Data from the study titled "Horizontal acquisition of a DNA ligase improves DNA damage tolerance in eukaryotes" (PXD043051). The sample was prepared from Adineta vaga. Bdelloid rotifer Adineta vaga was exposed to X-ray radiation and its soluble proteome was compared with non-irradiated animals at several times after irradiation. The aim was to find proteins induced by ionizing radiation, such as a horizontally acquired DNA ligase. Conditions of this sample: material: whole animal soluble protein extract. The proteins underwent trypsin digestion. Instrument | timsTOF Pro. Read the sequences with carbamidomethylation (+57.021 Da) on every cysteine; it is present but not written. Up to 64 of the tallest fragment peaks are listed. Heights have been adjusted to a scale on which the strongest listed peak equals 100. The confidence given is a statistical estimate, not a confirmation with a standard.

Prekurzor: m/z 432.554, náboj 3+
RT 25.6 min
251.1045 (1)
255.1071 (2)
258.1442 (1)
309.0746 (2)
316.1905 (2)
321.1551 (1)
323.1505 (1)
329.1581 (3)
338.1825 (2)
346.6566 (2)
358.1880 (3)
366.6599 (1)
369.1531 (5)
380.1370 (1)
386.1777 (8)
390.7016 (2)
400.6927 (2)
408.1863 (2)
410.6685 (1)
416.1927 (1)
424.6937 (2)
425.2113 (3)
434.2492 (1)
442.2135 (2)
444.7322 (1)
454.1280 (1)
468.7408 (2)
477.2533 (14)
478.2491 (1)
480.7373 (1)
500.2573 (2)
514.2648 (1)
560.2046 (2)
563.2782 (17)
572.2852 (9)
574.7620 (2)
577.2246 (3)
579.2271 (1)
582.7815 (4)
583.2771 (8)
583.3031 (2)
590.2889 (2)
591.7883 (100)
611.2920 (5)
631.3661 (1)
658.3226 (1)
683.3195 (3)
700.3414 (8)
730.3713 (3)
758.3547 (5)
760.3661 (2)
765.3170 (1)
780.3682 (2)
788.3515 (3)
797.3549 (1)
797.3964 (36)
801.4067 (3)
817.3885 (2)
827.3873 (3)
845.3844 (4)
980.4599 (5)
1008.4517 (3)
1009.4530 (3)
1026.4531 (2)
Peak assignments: 338.1825 y2, 425.2113 y3, 572.2852 y4, 700.3414 y5, 797.3964 y6, 477.2533 y7^2, 563.2782 y9^2, 591.7883 y10^2, 321.1551 y2-17, 408.1863 y3-17, 683.3195 y5-17, 780.3682 y6-17, 468.7408 y7-17^2, 582.7815 y10-18^2, 583.2771 y10-17^2, 251.1045 internal SY, 329.1581 internal GDR, 386.1777 internal GGDR
Candidate sequences:
* IGGDRPQFSYR | 99%
Modifications: none | Explained intensity: 69% | Bond coverage: 8 of 10 | Order taken from the database: G3-D4, Y10-R11